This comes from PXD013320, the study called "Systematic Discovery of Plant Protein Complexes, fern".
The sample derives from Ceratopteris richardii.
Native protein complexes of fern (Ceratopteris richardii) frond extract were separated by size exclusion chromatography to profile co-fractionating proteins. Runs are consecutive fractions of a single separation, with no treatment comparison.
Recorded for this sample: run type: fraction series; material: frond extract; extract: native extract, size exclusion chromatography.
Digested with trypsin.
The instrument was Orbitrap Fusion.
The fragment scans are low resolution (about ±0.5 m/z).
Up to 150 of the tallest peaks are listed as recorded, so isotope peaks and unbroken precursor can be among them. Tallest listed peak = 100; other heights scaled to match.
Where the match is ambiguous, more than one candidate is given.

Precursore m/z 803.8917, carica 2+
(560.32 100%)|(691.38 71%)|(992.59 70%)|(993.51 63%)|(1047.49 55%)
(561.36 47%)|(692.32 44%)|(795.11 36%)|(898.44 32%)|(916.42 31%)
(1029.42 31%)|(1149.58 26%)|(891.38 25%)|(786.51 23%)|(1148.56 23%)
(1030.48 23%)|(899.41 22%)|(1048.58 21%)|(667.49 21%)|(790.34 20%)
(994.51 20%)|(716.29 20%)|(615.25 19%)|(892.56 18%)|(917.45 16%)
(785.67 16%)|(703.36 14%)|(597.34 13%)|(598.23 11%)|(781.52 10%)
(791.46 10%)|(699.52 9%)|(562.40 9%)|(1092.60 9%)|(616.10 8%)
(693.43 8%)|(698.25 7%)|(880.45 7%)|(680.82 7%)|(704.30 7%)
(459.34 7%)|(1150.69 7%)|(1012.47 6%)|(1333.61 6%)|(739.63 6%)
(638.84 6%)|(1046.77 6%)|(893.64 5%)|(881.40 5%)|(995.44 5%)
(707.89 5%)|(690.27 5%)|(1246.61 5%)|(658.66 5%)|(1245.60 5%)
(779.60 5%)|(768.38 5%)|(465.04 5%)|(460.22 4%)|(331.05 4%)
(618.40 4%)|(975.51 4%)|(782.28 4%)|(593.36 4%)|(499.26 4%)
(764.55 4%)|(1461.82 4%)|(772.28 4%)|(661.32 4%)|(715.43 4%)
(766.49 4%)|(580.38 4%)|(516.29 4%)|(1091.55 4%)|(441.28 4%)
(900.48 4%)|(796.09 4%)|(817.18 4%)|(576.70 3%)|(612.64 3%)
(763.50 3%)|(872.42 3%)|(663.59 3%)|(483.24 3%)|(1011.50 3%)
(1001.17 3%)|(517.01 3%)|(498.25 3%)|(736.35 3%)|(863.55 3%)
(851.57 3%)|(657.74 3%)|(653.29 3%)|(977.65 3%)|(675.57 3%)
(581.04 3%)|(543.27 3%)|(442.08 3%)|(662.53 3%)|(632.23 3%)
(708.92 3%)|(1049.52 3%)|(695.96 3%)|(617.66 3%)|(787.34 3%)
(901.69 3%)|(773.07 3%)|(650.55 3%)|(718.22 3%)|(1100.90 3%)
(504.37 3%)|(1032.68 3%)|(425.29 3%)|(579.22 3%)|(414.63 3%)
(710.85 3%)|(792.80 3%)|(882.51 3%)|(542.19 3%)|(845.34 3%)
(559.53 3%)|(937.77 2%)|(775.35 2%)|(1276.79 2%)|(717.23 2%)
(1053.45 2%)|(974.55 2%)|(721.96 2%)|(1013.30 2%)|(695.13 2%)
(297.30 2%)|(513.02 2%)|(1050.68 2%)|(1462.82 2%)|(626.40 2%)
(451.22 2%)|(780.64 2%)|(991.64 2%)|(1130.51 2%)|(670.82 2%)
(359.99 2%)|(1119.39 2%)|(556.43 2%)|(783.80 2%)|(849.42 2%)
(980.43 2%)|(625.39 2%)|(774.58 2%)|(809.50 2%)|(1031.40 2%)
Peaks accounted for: 560.32 = y_5, 691.38 = y_6 +M, 790.34 = y_7 +V, 891.38 = y_8 +T, 992.59 = y_9 +T, 1091.55 = y_10 +V, 1148.56 = y_11 +G, 1333.61 = y_13 +GQ, 667.49 = y_13++, 331.05 = b_4, 516.29 = b_6 +QG, 615.25 = b_7 +V, 716.29 = b_8 +T, 916.42 = b_10 +TV, 1047.49 = b_11 +M, 1245.60 = b_13 +PT, 543.27 = y_5-NH3, 975.51 = y_9-NH3, 498.25 = b_6-H2O, 499.26 = b_6-NH3, 597.34 = b_7-H2O, 698.25 = b_8-H2O, 898.44 = b_10-H2O, 1029.42 = b_11-H2O, 795.11 = precursor-H2O++, 561.36 = y_5 13C, 616.10 = b_7 13C, 717.23 = b_8 13C, 791.46 = y_7 13C, 892.56 = y_8 13C, 917.45 = b_10 13C, 1048.58 = b_11 13C
Proposed peptide: DSAGQGVTTVMPTSQK
Confidence: 99%
PTMs: none
Theoretical neutral mass: 1605.7668 Da
Matched intensity: 53%
Cleavages seen: 10 of 15
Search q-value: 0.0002
Organism: Ceratopteris richardii
Order not shown by the fragments: D1-A3, P12-T13, S14-K16